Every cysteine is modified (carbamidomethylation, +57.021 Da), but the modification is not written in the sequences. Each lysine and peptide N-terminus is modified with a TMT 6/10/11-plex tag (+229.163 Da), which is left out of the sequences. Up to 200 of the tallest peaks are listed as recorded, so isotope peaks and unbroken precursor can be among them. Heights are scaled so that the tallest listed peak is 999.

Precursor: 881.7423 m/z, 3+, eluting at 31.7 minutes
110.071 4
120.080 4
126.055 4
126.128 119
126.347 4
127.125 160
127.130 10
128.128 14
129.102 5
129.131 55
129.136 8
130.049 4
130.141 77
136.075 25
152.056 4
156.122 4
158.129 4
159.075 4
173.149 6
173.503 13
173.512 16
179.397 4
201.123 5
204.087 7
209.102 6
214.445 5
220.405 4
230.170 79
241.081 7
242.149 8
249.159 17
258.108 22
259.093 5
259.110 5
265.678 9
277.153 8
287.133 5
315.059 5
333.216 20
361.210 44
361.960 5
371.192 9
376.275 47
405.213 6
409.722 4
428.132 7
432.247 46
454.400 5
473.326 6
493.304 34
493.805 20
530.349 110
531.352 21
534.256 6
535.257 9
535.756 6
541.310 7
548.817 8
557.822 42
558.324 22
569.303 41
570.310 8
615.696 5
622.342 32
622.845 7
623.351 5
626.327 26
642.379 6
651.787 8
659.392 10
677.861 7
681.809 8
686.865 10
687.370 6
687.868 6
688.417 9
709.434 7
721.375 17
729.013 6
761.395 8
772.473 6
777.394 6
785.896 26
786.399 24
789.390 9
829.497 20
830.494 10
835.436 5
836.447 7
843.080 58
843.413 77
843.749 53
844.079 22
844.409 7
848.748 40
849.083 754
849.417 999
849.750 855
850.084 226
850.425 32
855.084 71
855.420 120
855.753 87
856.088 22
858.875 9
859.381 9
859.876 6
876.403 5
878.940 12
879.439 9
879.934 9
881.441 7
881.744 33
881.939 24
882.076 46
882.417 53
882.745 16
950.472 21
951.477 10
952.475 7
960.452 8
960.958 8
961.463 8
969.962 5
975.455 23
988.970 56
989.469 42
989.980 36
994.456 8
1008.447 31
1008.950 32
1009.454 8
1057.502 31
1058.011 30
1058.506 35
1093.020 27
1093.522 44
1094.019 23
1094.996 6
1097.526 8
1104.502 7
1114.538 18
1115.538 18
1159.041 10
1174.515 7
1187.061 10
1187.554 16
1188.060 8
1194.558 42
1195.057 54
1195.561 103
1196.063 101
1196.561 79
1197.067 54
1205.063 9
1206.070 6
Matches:
  MAHGYGEES[Phospho]EEERGLEPGK (99%)
Modified residues: phosphorylation on S9
Monoisotopic mass: 2642.2089 Da
Precursor error: -1.5 ppm
Explained intensity: 75%
Backbone bonds with an ion: 16 of 18
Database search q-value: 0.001
Protein match: Secretogranin-1 (CHGB, P05060)
Protein positions: 397-415
Observed mass: 2642.205 Da
Peak annotations: imm. H = 110.071, tag reporter = 126.128, tag reporter = 127.125, tag reporter = 127.130, tag reporter = 128.128, tag reporter = 129.131, tag reporter = 129.136, tag reporter = 130.141, imm. Y = 136.075, internal-AH = 209.102, tag ion = 230.170, internal-EE-H2O = 241.081, internal-EE = 259.093, y3^2+ = 265.678, a1 = 333.216, b1 = 361.210, y1 = 376.275, b2 = 432.247, y7^2+ = 493.304, y7^2+ 13C = 493.805, y3 = 530.349, y3 13C = 531.352, a3 = 541.310, y8-H2O^2+ = 548.817, y8^2+ = 557.822, y8^2+ 13C = 558.324, b3 = 569.303, b3 13C = 570.310, y9^2+ = 622.342, y9^2+ 13C = 622.845, y9^2+ 13C2 = 623.351, b4 = 626.327, b10-H3PO4^2+ = 651.787, y4 = 659.392, y10-H2O^2+ = 677.861, y10^2+ = 686.865, y10^2+ 13C = 687.370, y10^2+ 13C2 = 687.868, y11-H3PO4^2+ = 721.375, a5 = 761.395, y5 = 772.473, y12-H3PO4^2+ = 785.896, y12-H3PO4^2+ 13C = 786.399, b5 = 789.390, y6 = 829.497, y6 13C = 830.494, precursor-H3PO4^3+ = 849.083, precursor-H3PO4^3+ 13C = 849.417, precursor-H3PO4^3+ 13C2 = 849.750, precursor-H3PO4^3+ 13C3 = 850.084, b13-H3PO4^2+ = 858.875, b13-H3PO4^2+ 13C = 859.381, b13-H3PO4^2+ 13C2 = 859.876, precursor^3+ = 881.744, precursor^3+ 13C = 882.076, precursor^3+ 13C2 = 882.417, precursor^3+ 13C3 = 882.745, y15-H3PO4^2+ = 960.452, y15-H3PO4^2+ 13C = 960.958, y15-H3PO4^2+ 13C2 = 961.463, b7 = 975.455, y16-H3PO4^2+ = 988.970, y16-H3PO4^2+ 13C = 989.469, b16-H3PO4^2+ = 1008.447, b16-H3PO4^2+ 13C = 1008.950, b16-H3PO4^2+ 13C2 = 1009.454, y17-H3PO4^2+ = 1057.502, y17-H3PO4^2+ 13C = 1058.011, y17-H3PO4^2+ 13C2 = 1058.506, y18-H3PO4^2+ = 1093.020, y18-H3PO4^2+ 13C = 1093.522, y18-H3PO4^2+ 13C2 = 1094.019, b8 = 1104.502

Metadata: Species of origin: Homo sapiens. Phosphoproteomic comparison of non-functioning pituitary neuroendocrine tumours grouped as non-invasive/non-recurrent, invasive and recurrent, aiming to find phosphorylation markers of recurrence after surgery. Tumour lysates were pooled per subgroup, TMT 4-plex labelled, combined, fractionated into 12 fractions and each fraction run in duplicate. Conditions of this sample: material: pituitary tumour tissue; clinical group: non-functioning pituitary tumour; extract: TiO2 phosphopeptide enrichment; tmt channels: non-invasive/non-recurrent (126), invasive (127, 129), recurrent (130); fraction: bRPLC fraction 10. Enzymatic digestion was performed using trypsin. Instrument: LTQ Orbitrap; fragmentation: HCD.